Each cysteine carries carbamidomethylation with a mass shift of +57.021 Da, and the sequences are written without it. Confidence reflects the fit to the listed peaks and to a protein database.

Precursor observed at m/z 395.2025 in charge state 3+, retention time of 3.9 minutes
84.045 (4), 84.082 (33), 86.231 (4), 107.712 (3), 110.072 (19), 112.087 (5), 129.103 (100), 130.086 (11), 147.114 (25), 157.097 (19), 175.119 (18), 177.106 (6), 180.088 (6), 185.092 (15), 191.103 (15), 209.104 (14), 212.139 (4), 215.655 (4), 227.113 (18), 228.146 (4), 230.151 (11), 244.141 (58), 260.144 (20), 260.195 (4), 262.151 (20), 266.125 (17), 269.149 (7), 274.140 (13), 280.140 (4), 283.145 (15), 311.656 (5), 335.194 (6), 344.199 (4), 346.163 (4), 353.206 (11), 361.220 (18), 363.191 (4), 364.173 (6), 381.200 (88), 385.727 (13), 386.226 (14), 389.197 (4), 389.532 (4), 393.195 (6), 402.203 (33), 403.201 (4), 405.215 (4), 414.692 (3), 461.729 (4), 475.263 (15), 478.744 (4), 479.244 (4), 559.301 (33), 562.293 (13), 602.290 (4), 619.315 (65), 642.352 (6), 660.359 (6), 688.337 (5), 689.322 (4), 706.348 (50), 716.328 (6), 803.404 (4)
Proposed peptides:
#1 SRHPSGSNVSR (confidence 0.99)
PTMs: none
Theoretical neutral mass: 1182.5854 Da
Bonds covered: 9 of 10
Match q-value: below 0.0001
Source protein: Diacylglycerol kinase (A0A7M7H7D2)
Taxon: Nasonia vitripennis
Stretches of unproven order: S1-R2
Peak annotations: 381.200 -> b3+; 619.315 -> y6+; 244.141 -> b2+; 706.348 -> y7+; 402.203 -> y8++; 262.151 -> y2+; 110.072 -> immonium H; 157.097 -> PS-CO internal; 227.113 -> b2-NH3+; 175.119 -> y1+; 361.220 -> y3+; 283.145 -> b5++; 475.263 -> y4+; 191.103 -> b3++; 185.092 -> PS internal; 274.140 -> b5-H2O++; 562.293 -> y5+; 353.206 -> a3+; 364.173 -> b3-NH3+; 393.195 -> y8-H2O++; 311.656 -> b6++; 688.337 -> y7-H2O+; 112.087 -> immonium R-NH3; 689.322 -> y7-NH3+; 389.532 -> p-NH3+++; 803.404 -> y8+; 363.191 -> b3-H2O+; 461.729 -> b9++; 389.197 -> p-H2O+++; 602.290 -> y6-NH3+

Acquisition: Species: Nasonia vitripennis. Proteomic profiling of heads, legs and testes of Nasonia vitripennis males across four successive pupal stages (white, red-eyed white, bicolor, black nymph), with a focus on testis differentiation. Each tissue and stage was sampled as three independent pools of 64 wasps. Digested with trypsin. Measured on Q Exactive HF.